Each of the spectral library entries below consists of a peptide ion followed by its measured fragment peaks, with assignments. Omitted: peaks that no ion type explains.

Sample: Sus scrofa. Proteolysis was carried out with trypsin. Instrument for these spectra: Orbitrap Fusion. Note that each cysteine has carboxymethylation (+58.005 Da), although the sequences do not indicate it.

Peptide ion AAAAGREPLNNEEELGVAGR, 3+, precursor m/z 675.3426
175.119 58 y1
214.120 29 b3
303.180 26 y3
459.271 100 y5
572.356 57 y6
627.324 32 b7
701.401 48 y7
830.439 64 y8
870.440 40 y16++
941.462 60 y18++
951.505 31 b10
1073.519 46 y10
Estimated confidence: 99%

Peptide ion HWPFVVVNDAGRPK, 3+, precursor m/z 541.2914
147.114 6 y1
159.093 7 W immonium
217.135 8 internal PF-CO
244.167 7 y2
245.130 12 internal PF
296.152 43 a2
324.148 84 b2
329.147 6 internal VND
344.199 16 internal PFV
379.205 11 y7++
428.738 9 y8++
443.268 14 internal PFVV
457.291 19 y4
528.328 57 y5
568.270 40 b4
639.340 7 a5
643.355 45 y6
649.869 15 y12++
667.339 85 b5
738.413 11 a6
740.378 20 y7-NH3
757.399 100 y7
766.407 64 b6
839.444 19 y8-NH3
856.465 54 y8
938.514 10 y9-NH3
955.535 18 y9
1054.599 8 y10
Estimated confidence: 99%

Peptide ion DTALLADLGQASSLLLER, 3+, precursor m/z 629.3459
175.120 21 y1
189.088 11 a2
199.072 43 b2-H2O
201.125 17 internal SL
270.109 100 b3-H2O
288.121 29 b3
300.156 17 internal LAD
304.163 19 y2
401.206 38 b4
417.251 33 y3
514.289 23 b5
530.332 56 y4
585.327 18 b6
643.419 21 y5
700.362 15 b7
730.447 51 y6
817.481 100 y7
870.511 14 y8-H2O
888.519 92 y8
1073.602 50 y10
Estimated confidence: 99%